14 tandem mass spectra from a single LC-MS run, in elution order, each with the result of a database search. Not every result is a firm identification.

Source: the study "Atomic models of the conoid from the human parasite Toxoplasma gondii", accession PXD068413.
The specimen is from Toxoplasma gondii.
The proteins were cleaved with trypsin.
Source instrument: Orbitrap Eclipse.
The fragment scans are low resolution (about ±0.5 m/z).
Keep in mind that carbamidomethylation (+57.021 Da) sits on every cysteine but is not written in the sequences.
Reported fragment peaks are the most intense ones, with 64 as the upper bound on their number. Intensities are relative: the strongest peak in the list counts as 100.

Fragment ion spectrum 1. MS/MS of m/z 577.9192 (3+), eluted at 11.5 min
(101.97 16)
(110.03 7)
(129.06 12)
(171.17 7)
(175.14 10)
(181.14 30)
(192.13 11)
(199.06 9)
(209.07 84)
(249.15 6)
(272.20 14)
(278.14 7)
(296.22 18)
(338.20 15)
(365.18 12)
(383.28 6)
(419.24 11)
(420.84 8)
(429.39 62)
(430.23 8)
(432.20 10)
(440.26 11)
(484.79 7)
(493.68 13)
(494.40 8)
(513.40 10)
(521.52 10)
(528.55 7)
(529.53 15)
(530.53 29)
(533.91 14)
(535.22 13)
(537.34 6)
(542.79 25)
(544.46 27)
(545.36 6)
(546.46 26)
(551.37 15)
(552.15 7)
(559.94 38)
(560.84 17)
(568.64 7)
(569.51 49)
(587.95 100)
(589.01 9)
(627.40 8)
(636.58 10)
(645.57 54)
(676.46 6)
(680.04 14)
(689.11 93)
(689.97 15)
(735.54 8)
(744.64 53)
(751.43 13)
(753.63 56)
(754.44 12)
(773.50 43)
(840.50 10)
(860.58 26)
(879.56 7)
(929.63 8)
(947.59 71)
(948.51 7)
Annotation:
| m/z | ion |
|---|---|
| 101.97 | a1 |
| 175.14 | y1 |
| 199.06 | a2 |
| 209.07 | b2-H2O |
| 338.20 | b3-H2O |
| 429.39 | y7++ |
| 432.20 | y3 |
| 484.79 | y8-H2O++ |
| 493.68 | y8++ |
| 535.22 | y14+++ or y9-H2O++ |
| 544.46 | y9++ |
| 587.95 | y10++ |
| 645.57 | y11++ |
| 689.11 | y12++ |
| 753.63 | y13++ |
Candidates, best first:
- EPESDSTEPGRDQER: 0.99
Modifications: none; Precursor error: +0.8 ppm; Share of listed intensity explained: 42%; Observed mass: 1730.736 Da; Stretches of unproven order: E1-P2, P9-D12, Q13-E14

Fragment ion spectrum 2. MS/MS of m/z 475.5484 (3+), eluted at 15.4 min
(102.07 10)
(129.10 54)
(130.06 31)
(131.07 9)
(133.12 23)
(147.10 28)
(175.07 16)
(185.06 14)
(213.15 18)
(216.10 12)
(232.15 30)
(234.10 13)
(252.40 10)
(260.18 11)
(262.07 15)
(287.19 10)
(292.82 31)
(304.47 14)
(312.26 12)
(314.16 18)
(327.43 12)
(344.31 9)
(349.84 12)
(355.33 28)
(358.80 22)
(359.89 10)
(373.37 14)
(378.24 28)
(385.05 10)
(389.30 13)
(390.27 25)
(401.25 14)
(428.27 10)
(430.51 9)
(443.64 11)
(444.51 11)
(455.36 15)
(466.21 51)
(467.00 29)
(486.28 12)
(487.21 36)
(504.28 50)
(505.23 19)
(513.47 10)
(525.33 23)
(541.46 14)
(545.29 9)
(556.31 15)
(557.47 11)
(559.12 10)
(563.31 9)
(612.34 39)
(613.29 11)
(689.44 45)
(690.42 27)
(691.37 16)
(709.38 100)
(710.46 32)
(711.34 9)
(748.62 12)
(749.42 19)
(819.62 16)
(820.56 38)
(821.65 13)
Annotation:
| m/z | ion |
|---|---|
| 129.10 | y1-H2O |
| 133.12 | a1 |
| 147.10 | y1 |
| 234.10 | a2 |
| 262.07 | b2 |
| 355.33 | y6++ |
| 358.80 | b6++ |
| 378.24 | y3 |
| 390.27 | b3 |
| 486.28 | b4-H2O |
| 487.21 | b4-NH3 |
| 504.28 | b4 |
| 505.23 | b4 isotope |
| 525.33 | y4 |
| 612.34 | y5 |
| 613.29 | y5 isotope |
| 709.38 | y6 |
| 710.46 | y6 isotope |
Candidates, best first:
- CTKNPDPSFCAK: 0.99
Modifications: only the fixed ones; Precursor error: +0.7 ppm; Share of listed intensity explained: 43%; Observed mass: 1423.623 Da; Stretches of unproven order: C1-T2, P5-D6, C10-A11

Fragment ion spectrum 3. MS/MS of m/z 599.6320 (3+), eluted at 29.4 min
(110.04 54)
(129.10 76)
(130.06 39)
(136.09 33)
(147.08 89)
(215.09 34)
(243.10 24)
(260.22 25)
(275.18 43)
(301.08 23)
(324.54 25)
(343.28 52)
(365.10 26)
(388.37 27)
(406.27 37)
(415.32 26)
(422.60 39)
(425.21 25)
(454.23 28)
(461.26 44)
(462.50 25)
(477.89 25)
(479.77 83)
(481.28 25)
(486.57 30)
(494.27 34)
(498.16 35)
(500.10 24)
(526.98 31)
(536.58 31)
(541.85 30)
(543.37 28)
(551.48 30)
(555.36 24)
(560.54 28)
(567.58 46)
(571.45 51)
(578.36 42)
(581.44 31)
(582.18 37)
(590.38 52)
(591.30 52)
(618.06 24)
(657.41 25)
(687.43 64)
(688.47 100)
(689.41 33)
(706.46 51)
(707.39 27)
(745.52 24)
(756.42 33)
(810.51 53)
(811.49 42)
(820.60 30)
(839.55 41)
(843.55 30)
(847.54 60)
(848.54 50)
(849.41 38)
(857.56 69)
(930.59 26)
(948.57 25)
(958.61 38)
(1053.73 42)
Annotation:
| m/z | ion |
|---|---|
| 136.09 | imm(Y) |
| 479.77 | y8++ |
| 839.55 | b9 |
| 857.56 | y7 |
| 958.61 | y8 |
Candidates, best first:
- VTAPSAQSPTSYTFSPR: 0.50
- TLKGLNSESM[+15.9949]TEETLK: 0.05
- something unlisted: 0.45
Observed mass: 1795.874 Da

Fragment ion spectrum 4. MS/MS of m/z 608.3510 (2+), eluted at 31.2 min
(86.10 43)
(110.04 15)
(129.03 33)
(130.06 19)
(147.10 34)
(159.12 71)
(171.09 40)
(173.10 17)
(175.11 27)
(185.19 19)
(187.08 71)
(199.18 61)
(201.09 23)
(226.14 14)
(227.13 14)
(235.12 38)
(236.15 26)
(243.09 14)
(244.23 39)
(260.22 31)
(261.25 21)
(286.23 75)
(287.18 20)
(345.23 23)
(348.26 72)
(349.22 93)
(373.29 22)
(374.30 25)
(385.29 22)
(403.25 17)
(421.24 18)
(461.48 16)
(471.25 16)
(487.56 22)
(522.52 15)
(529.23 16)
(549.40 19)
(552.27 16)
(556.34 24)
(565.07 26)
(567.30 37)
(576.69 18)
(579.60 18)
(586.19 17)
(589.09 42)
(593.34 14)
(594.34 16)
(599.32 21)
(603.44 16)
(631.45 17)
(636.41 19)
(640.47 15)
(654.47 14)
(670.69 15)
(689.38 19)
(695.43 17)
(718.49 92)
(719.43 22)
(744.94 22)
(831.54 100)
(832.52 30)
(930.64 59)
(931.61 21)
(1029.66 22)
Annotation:
| m/z | ion |
|---|---|
| 86.10 | imm(L/I) |
| 129.03 | y1-H2O |
| 147.10 | y1 |
| 159.12 | a2 |
| 187.08 | b2 |
| 226.14 | y2-H2O |
| 227.13 | y2-NH3 |
| 244.23 | y2 |
| 286.23 | b3 |
| 345.23 | y3 |
| 385.29 | b4 |
| 565.07 | y11++ |
| 599.32 | parent-H2O++ |
| 631.45 | y6 |
| 654.47 | b7-H2O |
| 718.49 | y7 |
| 719.43 | y7 isotope |
| 831.54 | y8 |
| 832.52 | y8 isotope |
| 930.64 | y9 |
| 931.61 | y9 isotope |
| 1029.66 | y10 |
Candidates, best first:
- SVVVISSQATPK: 0.99
Modifications: none; Precursor error: +0.3 ppm; Share of listed intensity explained: 45%; Observed mass: 1214.687 Da; Stretches of unproven order: S7-A9

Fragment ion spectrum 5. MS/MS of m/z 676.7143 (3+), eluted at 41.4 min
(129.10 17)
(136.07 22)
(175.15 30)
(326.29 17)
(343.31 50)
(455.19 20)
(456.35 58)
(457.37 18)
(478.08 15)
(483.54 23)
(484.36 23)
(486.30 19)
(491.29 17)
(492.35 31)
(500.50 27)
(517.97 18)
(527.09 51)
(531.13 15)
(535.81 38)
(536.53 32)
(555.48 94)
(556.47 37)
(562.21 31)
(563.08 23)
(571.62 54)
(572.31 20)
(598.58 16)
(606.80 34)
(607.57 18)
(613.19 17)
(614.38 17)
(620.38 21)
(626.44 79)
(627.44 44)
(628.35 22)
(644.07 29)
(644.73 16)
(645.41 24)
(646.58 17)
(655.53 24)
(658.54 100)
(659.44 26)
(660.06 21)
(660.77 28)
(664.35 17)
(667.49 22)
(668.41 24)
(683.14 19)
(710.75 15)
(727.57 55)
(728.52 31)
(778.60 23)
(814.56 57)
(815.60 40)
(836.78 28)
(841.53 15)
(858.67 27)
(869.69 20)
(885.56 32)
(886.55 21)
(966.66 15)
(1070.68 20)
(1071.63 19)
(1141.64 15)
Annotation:
| m/z | ion |
|---|---|
| 175.15 | y1 |
| 343.31 | b7++ |
| 598.58 | b6 or b12-H2O++ |
| 644.07 | y18+++ |
| 667.49 | b7-H2O |
| 668.41 | b7-NH3 |
| 836.78 | y16++ |
| 885.56 | b9 |
Candidates, best first:
- VKEAVASAEAWAKQTVALR: 0.99
Modifications: none; Precursor error: +2.3 ppm; Share of listed intensity explained: 12%; Observed mass: 2027.121 Da; Stretches of unproven order: K2-E3, A4-S7, A8-E9, A10-L18

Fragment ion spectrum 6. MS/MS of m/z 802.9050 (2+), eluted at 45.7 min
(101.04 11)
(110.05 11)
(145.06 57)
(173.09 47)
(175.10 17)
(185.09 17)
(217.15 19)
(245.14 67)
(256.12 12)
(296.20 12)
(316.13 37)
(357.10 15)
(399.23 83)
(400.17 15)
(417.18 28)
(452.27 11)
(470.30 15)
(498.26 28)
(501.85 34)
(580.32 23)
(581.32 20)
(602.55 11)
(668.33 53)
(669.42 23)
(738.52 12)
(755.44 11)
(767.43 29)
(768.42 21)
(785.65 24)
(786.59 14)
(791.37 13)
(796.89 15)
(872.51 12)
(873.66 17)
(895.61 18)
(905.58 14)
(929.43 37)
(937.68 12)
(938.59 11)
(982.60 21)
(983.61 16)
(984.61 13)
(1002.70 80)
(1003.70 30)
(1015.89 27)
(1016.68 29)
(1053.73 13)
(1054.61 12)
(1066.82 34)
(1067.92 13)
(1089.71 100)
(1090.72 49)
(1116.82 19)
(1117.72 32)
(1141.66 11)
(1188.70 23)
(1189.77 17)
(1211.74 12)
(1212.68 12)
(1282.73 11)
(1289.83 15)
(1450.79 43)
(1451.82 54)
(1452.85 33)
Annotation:
| m/z | ion |
|---|---|
| 217.15 | a2 |
| 245.14 | b2 |
| 316.13 | b3 |
| 399.23 | b4-H2O |
| 400.17 | b4-H2O isotope |
| 417.18 | b4 |
| 498.26 | b5-H2O |
| 501.85 | y10++ |
| 602.55 | y6 |
| 905.58 | y9 |
| 1002.70 | y10 |
| 1003.70 | y10 isotope |
| 1089.71 | y11 |
| 1090.72 | y11 isotope |
| 1188.70 | y12 |
| 1189.77 | y12 isotope |
| 1289.83 | y13 |
Candidates, best first:
- DEATVSPSESTALVAK: 0.90
Modifications: none; Precursor error: +0.8 ppm; Share of listed intensity explained: 40%; Observed mass: 1603.795 Da; Stretches of unproven order: D1-E2, S8-S10, T11-K16

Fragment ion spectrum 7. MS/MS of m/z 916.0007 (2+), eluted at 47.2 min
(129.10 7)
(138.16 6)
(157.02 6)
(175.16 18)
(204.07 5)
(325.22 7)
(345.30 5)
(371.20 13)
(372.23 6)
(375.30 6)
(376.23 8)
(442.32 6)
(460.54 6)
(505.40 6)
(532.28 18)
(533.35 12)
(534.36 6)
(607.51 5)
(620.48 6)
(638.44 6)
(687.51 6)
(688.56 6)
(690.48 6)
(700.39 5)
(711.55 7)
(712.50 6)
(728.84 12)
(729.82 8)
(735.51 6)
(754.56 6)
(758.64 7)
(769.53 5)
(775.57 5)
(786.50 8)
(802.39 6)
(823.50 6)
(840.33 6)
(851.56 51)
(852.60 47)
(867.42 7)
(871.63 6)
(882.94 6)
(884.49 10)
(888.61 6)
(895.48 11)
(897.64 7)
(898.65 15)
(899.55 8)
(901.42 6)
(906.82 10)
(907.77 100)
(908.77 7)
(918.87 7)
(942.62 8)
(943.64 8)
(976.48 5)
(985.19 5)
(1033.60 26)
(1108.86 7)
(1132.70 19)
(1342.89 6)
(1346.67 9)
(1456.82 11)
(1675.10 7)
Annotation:
| m/z | ion |
|---|---|
| 129.10 | a1 |
| 175.16 | y1 |
| 375.30 | y3 |
| 711.55 | b7 |
| 728.84 | b14++ |
| 754.56 | a8 |
| 906.82 | parent-H2O++ |
| 1108.86 | b11 |
| 1342.89 | b13 |
| 1456.82 | b14 |
| 1675.10 | y16 |
Candidates, best first:
- RQAANVAAQVVYANSLR: 0.90
Modifications: none; Precursor error: +0.4 ppm; Share of listed intensity explained: 14%; Observed mass: 1829.987 Da; Stretches of unproven order: Q2-A7, A8-V11, Y12-A13, S15-L16

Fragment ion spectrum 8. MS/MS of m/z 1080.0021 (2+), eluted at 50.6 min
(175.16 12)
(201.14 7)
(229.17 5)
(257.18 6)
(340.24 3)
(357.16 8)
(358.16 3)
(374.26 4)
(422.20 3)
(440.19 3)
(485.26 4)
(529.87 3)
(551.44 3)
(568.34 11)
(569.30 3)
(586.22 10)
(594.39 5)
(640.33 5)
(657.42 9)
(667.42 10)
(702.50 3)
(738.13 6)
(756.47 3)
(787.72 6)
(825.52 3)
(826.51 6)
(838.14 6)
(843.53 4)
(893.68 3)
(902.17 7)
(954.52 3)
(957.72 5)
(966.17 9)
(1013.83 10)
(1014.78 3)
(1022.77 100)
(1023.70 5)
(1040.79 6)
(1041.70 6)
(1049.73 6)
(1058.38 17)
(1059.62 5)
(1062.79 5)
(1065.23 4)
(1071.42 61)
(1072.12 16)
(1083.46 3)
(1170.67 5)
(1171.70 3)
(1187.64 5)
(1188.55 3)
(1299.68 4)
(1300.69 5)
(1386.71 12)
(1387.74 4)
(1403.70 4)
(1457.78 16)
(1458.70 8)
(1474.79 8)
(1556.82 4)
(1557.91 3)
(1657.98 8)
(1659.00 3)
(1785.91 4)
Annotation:
| m/z | ion |
|---|---|
| 175.16 | y1 |
| 201.14 | a2 |
| 229.17 | b2 |
| 340.24 | b3-NH3 |
| 357.16 | b3 |
| 358.16 | b3 isotope |
| 485.26 | b4 |
| 568.34 | b5-H2O |
| 586.22 | b5 |
| 594.39 | y9++ |
| 640.33 | y4-NH3 |
| 657.42 | y4 |
| 667.42 | b6-H2O |
| 702.50 | y11++ |
| 756.47 | b7 |
| 838.14 | y14++ |
| 902.17 | y15++ |
| 966.17 | y16++ |
| 1013.83 | y17-H2O++ |
| 1022.77 | y17++ |
| 1058.38 | y8 |
| 1071.42 | parent-H2O++ |
| 1083.46 | b10-H2O |
| 1187.64 | y9 |
| 1386.71 | y11-NH3 |
| 1387.74 | y11-NH3 isotope |
| 1403.70 | y11 |
| 1457.78 | y12-NH3 |
| 1458.70 | y12-NH3 isotope |
| 1556.82 | y13-NH3 |
| 1557.91 | y13-NH3 isotope |
| 1785.91 | y15-NH3 |
Candidates, best first:
- DLQQTVASEESQGEYYRR: 0.99
Modifications: none; Precursor error: -1.4 ppm; Share of listed intensity explained: 70%; Observed mass: 2157.990 Da; Stretches of unproven order: V6-A7, S8-E9, S11-E14, Y15-R17

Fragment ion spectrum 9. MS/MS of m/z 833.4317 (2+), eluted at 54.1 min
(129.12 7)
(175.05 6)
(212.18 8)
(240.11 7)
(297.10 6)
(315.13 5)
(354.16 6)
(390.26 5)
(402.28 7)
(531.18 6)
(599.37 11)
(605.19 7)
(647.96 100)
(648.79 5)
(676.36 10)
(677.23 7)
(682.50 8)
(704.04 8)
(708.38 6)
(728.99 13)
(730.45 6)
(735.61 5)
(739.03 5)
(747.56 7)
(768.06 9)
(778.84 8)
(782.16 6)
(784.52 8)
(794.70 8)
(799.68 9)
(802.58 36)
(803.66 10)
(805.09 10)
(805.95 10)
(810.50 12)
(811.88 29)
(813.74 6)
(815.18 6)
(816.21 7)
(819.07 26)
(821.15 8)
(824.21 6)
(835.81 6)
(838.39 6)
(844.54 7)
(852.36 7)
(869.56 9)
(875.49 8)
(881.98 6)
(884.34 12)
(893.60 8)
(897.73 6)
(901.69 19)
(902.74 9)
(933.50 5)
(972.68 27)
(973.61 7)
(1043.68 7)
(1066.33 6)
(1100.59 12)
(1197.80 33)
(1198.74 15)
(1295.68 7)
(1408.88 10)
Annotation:
| m/z | ion |
|---|---|
| 240.11 | b2-H2O |
| 297.10 | b3-H2O |
| 315.13 | b3 |
| 354.16 | b4-H2O |
| 402.28 | y4 |
| 599.37 | y13++ |
| 647.96 | y14++ |
| 676.36 | b8-H2O |
| 747.56 | b9-H2O |
| 784.52 | y8-H2O |
| 802.58 | y8 |
| 803.66 | y8 isotope |
| 893.60 | a11 |
| 901.69 | y9 |
| 902.74 | y9 isotope |
| 972.68 | y10 |
| 973.61 | y10 isotope |
| 1043.68 | y11 |
| 1100.59 | y12 |
| 1197.80 | y13 |
| 1198.74 | y13 isotope |
| 1408.88 | y16 |
Candidates, best first:
- EQGGPPGAAVGTLEAGVR: 0.99
Modifications: none; Precursor error: +0.4 ppm; Share of listed intensity explained: 51%; Observed mass: 1664.849 Da; Stretches of unproven order: E1-Q2, G11-E14, A15-R18

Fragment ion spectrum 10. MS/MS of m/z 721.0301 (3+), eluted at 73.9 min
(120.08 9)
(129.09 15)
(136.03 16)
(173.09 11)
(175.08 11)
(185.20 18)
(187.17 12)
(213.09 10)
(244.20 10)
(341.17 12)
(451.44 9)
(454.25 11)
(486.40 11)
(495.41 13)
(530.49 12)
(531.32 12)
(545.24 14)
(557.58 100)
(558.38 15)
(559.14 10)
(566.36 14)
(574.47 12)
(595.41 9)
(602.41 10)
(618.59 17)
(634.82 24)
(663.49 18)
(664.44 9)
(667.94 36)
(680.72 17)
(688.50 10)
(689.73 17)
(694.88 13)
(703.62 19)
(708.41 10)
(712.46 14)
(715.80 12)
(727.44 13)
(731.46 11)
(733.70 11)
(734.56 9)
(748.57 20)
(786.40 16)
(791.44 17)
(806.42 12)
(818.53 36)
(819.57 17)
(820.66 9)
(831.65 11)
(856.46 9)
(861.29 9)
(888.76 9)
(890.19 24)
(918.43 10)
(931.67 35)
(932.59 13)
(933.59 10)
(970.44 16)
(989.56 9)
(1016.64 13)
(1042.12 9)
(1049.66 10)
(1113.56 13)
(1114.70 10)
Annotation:
| m/z | ion |
|---|---|
| 175.08 | y1 |
| 244.20 | b3 |
| 495.41 | b11++ |
| 557.58 | b13-H2O++ |
| 566.36 | b13++ |
| 618.59 | y5 |
| 731.46 | y6 |
| 818.53 | y7 |
| 819.57 | y7 isotope |
| 918.43 | b10 |
| 931.67 | y8 |
| 932.59 | y8 isotope |
| 989.56 | b11 |
Candidates, best first:
- AATESGDSQAAAAVLSIQESVR: 0.90
Modifications: none; Precursor error: +1.2 ppm; Share of listed intensity explained: 30%; Observed mass: 2160.068 Da; Stretches of unproven order: A1-T3, E4-A10, Q18-V21

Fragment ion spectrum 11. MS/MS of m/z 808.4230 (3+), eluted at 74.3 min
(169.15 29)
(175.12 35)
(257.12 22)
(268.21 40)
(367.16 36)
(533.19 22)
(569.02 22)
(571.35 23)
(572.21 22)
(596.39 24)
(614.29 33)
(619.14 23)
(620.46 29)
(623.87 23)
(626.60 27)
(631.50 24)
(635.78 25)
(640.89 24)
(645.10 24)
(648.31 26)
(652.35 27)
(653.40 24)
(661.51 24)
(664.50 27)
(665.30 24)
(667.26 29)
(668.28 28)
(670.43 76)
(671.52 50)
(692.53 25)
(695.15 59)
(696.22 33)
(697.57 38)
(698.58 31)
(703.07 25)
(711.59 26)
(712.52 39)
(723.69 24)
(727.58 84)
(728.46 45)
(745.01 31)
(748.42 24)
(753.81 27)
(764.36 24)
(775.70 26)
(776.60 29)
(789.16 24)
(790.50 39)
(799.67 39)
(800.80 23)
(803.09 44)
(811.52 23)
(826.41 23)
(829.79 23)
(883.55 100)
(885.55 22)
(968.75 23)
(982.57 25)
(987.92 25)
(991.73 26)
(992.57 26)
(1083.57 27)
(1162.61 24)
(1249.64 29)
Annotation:
| m/z | ion |
|---|---|
| 175.12 | y1 |
| 257.12 | b4 |
| 626.60 | b16-H2O++ |
| 635.78 | b16++ |
| 652.35 | y6-H2O |
| 670.43 | y6 |
| 712.52 | b18-H2O++ |
| 727.58 | y7 |
| 790.50 | b20-H2O++ |
| 799.67 | b20++ |
| 826.41 | y8 |
| 883.55 | y9 |
| 968.75 | b13 |
| 982.57 | y10 |
| 1083.57 | y11 |
Candidates, best first:
- GAGALGASGGGLVATEATVGVGPPVSDR: 0.90
Modifications: none; Precursor error: +0.8 ppm; Share of listed intensity explained: 31%; Observed mass: 2422.247 Da; Stretches of unproven order: G1-A4, L5-V13, A14-E16, P23-D27

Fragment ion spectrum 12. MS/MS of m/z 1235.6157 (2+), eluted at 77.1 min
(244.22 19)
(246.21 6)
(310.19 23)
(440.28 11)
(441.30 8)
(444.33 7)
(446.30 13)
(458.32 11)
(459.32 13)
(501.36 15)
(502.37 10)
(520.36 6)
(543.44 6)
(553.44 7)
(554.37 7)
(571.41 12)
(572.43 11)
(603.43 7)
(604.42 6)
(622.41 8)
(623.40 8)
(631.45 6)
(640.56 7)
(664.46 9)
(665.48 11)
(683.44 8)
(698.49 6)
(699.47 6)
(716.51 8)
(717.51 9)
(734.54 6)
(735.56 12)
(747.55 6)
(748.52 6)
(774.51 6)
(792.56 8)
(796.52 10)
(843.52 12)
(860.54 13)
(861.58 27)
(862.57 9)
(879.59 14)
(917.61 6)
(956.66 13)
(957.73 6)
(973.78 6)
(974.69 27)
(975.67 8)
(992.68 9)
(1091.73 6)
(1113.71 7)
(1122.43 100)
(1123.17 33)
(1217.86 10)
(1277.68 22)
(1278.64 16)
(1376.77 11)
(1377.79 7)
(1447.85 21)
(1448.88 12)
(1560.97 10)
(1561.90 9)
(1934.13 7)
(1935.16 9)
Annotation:
| m/z | ion |
|---|---|
| 244.22 | y2-H2O |
| 446.30 | y4 |
| 520.36 | b6-NH3 |
| 631.45 | y6 |
| 747.55 | b8 |
| 917.61 | y9 |
| 1091.73 | y11 |
| 1122.43 | y22++ |
| 1277.68 | y13 |
| 1278.64 | y13 isotope |
| 1376.77 | y14 |
| 1377.79 | y14 isotope |
| 1447.85 | y15 |
| 1560.97 | y16 |
| 1561.90 | y16 isotope |
| 1934.13 | y19 |
| 1935.16 | y19 isotope |
Candidates, best first:
- GVAPPDPLYIAVGESSSAQGQPSSR: 0.90
Modifications: none; Precursor error: +1.3 ppm; Share of listed intensity explained: 36%; Observed mass: 2469.217 Da; Stretches of unproven order: G1-A3, P4-D6, P7-L8, G13-E14, S17-Q19, G20-Q21, P22-R25

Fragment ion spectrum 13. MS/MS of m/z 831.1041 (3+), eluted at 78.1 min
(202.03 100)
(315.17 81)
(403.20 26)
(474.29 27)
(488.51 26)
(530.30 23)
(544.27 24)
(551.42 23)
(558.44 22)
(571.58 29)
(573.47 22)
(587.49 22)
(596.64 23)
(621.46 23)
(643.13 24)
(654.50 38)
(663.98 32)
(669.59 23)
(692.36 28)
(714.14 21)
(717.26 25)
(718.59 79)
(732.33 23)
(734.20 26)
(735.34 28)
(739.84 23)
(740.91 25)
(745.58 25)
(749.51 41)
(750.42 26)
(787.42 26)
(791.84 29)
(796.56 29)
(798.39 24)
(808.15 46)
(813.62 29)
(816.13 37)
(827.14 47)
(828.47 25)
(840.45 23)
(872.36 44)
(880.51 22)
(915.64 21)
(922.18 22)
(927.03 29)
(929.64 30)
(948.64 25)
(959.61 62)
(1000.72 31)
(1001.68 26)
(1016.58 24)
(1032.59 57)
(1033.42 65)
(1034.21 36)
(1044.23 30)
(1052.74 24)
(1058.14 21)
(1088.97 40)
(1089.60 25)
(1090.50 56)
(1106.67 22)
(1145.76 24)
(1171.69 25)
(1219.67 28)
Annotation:
| m/z | ion |
|---|---|
| 202.03 | b2 |
| 315.17 | b3 |
| 551.42 | y5 |
| 732.33 | b7-NH3 or y7-NH3 |
| 749.51 | y7 or b7 |
| 872.36 | y18++ or b18++ |
| 915.64 | y19++ |
| 1032.59 | y21++ |
| 1088.97 | y22++ |
| 1089.60 | y11 |
| 1145.76 | y23++ |
Candidates, best first:
- SNLLFSSTTVASGHAVAVVVATGM[+15.9949]R: 0.90
Modifications: oxidation on M24; Precursor error: +0.2 ppm; Share of listed intensity explained: 23%; Observed mass: 2490.290 Da; Stretches of unproven order: S1-N2, F5-S6, S7-H14, A15-V20, A21-R25

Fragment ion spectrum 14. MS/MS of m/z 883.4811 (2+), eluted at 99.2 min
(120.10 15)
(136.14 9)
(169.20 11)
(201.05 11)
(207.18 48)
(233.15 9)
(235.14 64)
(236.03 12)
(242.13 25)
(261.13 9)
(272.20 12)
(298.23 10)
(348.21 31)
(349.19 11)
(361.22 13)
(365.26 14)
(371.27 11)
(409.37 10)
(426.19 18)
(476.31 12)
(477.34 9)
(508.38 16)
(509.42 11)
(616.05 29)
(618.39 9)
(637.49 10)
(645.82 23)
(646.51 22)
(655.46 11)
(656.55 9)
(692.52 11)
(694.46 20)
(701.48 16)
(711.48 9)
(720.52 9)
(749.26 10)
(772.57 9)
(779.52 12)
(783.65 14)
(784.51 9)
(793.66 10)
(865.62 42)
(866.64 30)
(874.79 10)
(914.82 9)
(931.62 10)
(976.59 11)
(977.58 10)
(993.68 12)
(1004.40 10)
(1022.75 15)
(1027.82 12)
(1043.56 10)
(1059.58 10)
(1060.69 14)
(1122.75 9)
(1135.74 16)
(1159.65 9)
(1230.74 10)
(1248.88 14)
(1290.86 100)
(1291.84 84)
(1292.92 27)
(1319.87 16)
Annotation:
| m/z | ion |
|---|---|
| 120.10 | imm(F) |
| 207.18 | a2 |
| 235.14 | b2 |
| 348.21 | b3 |
| 361.22 | y3 |
| 476.31 | b4 |
| 508.38 | y4 |
| 655.46 | y5 |
| 865.62 | y7 |
| 866.64 | y7 isotope |
| 874.79 | parent-H2O++ |
| 976.59 | y8-NH3 |
| 993.68 | y8 |
| 1122.75 | y9 |
| 1230.74 | a11 |
| 1290.86 | y11 |
| 1291.84 | y11 isotope |
Candidates, best first:
- SFLQPAEQPLFFLTK: 0.99
Modifications: none; Precursor error: +1.5 ppm; Share of listed intensity explained: 46%; Observed mass: 1764.948 Da; Stretches of unproven order: S1-F2, P5-A6, P9-L10, L13-K15